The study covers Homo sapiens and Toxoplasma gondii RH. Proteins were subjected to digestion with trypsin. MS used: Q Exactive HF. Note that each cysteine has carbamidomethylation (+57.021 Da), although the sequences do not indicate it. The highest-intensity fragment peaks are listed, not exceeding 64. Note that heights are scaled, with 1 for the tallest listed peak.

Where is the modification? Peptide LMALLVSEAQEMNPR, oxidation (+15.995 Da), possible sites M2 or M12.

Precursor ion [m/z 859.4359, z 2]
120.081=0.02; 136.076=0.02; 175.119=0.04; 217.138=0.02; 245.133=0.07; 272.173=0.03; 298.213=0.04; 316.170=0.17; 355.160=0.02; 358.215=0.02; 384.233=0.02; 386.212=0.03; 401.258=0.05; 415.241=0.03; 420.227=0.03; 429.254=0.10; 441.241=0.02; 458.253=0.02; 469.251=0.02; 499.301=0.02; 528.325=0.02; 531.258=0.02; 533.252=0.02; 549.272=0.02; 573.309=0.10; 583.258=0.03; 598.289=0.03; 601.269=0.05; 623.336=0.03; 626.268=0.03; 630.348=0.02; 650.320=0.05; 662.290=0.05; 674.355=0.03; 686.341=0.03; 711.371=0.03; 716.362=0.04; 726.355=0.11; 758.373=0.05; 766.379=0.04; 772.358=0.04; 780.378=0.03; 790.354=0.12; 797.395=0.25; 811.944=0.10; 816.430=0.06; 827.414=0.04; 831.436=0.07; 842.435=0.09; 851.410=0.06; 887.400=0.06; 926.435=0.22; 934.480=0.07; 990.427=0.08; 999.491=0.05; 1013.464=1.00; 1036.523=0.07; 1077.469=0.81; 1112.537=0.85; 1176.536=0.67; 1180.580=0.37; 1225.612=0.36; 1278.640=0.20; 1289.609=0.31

Site: M12. Peptide: LMALLVSEAQEM[+15.9949]NPR. Evidence: y9 at 1077.469, y10 at 1176.536 and y11 at 1289.609. Fits M12. Does not fit M2.

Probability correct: 99%
Peaks accounted for: y1 = 175.119; y2 = 272.173; y3 = 386.212; y4 = 533.252; y5 = 662.290; y6 = 790.354; y8 = 990.427; y9 = 1077.469; y10 = 1176.536; y11 = 1289.609; b2 = 245.133; b3 = 316.170; b4 = 429.254; y4-64 = 469.251; y6-64 = 726.355; y7-64 = 797.395; y8-64 = 926.435; y9-64 = 1013.464; y10-64 = 1112.537; a2 = 217.138; a4 = 401.258; internal-ALL = 298.213